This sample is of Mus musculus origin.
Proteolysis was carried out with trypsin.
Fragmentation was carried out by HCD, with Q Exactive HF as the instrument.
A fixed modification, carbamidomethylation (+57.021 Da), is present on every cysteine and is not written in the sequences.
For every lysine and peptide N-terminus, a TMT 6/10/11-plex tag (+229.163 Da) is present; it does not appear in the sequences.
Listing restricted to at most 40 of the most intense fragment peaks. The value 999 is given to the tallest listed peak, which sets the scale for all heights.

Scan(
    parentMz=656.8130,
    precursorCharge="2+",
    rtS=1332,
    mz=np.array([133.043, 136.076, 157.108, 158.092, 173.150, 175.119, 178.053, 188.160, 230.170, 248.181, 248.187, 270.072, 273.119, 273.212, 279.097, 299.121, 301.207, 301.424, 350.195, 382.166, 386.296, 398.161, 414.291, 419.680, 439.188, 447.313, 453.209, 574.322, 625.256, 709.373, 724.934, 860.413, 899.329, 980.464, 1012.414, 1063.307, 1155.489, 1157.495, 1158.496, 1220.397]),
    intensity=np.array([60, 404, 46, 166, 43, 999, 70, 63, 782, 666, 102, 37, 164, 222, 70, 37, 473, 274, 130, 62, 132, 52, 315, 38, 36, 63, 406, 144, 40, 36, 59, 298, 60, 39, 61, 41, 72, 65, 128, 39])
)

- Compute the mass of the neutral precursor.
  With 1.00728 as the proton mass, (m/z − 1.00728) × 2 = 1311.611 Da.

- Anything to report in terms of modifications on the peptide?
  No, there is none to report.

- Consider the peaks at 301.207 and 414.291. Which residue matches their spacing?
  For a gap of 113.084, the match is leucine or isoleucine (L/I), with residue mass 113.084.

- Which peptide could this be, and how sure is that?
  1) ALCNGDYDR, probability 0.99

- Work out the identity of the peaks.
  C(cam) immonium (133.043); Y immonium (136.076); y1-H2O (157.108); y1-NH3 (158.092); y1 (175.119); cleaved tag (230.170); y2-NH3 (273.119); a1 (273.212); internal DY (279.097); b1 (301.207); a2 (386.296); b2 (414.291); y3 (453.209); b3 (574.322); y5 (625.256); b6 (860.413); y7 (899.329); y8 (1012.414)